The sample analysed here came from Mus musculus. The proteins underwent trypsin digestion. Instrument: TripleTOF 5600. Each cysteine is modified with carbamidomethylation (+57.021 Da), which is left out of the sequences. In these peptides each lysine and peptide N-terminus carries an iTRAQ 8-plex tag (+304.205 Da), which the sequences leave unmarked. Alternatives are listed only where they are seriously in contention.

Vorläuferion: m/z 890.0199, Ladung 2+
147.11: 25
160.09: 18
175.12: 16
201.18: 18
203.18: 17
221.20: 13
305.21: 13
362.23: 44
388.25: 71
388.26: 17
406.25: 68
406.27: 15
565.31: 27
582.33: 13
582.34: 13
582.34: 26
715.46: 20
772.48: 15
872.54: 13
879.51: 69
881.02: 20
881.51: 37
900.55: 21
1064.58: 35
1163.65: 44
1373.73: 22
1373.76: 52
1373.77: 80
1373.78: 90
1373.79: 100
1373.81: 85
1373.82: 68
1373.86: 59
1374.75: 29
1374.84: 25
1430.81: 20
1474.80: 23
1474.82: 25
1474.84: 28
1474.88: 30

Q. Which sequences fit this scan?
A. TPIVGQPSIPGGPVR
Certainty: 99%

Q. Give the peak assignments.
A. 175.12 y(1)+; 582.34 y(6)+; 879.51 y(9)+; 1064.58 y(11)+; 1163.65 y(12)+; 582.33 y(12)++; 1373.79 y(14)+; 715.46 b(4)+; 772.48 b(5)+; 900.55 b(6)+; 565.31 y(6)-NH3+; 881.02 precursor-H2O++; 881.51 precursor-NH3++; 305.21 intact tag

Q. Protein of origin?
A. Alpha-2-HS-glycoprotein (AHSG, P12763, Bos taurus), residues 334 to 348.

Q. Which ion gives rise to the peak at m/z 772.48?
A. At m/z 772.48: b(5)+, corresponding to the first 5 residues (TPIVG), charge 1+.

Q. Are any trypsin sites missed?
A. None.